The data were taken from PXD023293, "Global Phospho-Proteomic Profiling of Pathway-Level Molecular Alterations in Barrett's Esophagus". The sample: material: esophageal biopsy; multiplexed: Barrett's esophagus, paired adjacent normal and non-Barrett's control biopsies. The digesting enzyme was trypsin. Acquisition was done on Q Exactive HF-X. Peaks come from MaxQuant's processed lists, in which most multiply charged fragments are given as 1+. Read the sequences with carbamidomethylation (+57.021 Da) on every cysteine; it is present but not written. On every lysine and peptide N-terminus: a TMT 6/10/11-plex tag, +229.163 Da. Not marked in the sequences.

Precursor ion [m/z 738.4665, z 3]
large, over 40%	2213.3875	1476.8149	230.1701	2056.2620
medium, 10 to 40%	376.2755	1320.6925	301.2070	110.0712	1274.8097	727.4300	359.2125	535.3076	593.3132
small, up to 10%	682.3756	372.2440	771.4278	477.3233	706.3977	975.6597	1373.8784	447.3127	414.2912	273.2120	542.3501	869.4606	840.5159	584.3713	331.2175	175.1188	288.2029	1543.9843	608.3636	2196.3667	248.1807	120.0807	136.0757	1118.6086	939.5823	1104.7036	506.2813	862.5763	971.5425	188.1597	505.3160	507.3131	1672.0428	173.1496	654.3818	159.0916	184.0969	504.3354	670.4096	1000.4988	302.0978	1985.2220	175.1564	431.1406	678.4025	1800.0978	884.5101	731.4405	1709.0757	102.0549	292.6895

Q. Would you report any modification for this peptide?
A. The answer is no.

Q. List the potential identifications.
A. ALQQGLVGLELKEK (confidence 0.99)

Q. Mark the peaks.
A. 376.28 (y1+); 505.32 (y2+); 862.58 (y3+); 975.66 (y4+); 1104.70 (y5+); 1274.81 (y7+); 1373.88 (y8+); 1543.98 (y10+); 1672.04 (y11+); 1800.10 (y12+); 301.21 (b1+); 414.29 (b2+); 542.35 (b3+); 670.41 (b4+); 727.43 (b5+); 840.52 (b6+); 939.58 (b7+); 1709.08 (b12+); 273.21 (a1+); 2213.39 (parent+); 102.05 (immonium E); 230.17 (intact tag)